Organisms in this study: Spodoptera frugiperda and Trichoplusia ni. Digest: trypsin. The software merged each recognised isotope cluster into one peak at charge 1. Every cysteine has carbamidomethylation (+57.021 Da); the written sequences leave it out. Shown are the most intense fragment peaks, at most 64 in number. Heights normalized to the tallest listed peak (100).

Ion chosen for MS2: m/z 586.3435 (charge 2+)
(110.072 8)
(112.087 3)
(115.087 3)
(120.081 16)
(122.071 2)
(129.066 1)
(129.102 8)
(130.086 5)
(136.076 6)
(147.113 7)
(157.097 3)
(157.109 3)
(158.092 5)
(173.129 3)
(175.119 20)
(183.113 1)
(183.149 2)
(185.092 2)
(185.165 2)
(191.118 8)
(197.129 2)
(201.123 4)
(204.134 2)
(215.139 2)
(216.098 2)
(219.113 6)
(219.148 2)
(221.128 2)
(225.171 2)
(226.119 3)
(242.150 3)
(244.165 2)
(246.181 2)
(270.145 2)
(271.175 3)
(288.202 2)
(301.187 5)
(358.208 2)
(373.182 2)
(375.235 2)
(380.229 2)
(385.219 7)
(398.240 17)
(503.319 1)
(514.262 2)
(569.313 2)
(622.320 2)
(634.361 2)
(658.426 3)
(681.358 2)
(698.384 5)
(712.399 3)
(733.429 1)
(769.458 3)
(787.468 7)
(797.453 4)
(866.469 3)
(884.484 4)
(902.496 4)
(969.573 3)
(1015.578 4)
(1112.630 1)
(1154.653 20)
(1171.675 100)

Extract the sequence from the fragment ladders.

The precursor has m/z 586.3435 and charge 2+, which gives a neutral mass of 1170.672 Da.

The y ladder begins at 19.018 (water plus a proton) and is read from the C-terminus:
y1 175.119: +156.101 = R
y2 288.202: +113.083 = L/I
y3 375.235: +87.033 = S
y? 658.426: +283.191 = a gap, left open
y? 787.468: +129.042 = E
y? 902.496: +115.028 = D
y? 1015.578: +113.082 = L/I
Last y ion to MH+: 156.10 = R

b ions: N-terminus first, starting mass one proton (1.007):
b? 385.219: +384.212 = a gap, left open
b? 514.262: +129.043 = E
b? 698.384: +184.122 = a gap that may be A + L/I (this step gives no order)
b? 797.453: +99.069 = V
b? 884.484: +87.031 = S
Delta (MH+ - H2O - last b): 269.19 = a gap that may be L/I + R (this step gives no order)

What the steps support is RLDE{184.122}VSLR; they leave the rest open. Each L may be isoleucine.

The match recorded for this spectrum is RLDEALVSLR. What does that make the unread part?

184.122 = AL (calculated 184.121)
Whole peptide: calculated 1170.672 Da, measured 1170.672.

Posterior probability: 99%
Explained peaks: {"112.087": "immonium R-NH3", "157.109": "y1-H2O", "158.092": "y1-NH3", "175.119": "y1", "271.175": "y2-NH3", "288.202": "y2", "358.208": "y3-NH3", "375.235": "y3", "385.219": "b3", "514.262": "b4", "658.426": "y6", "681.358": "b6-NH3", "698.384": "b6", "769.458": "y7-H2O", "787.468": "y7", "797.453": "b7", "866.469": "b8-H2O", "884.484": "b8", "902.496": "y8", "1015.578": "y9", "1171.675": "precursor"}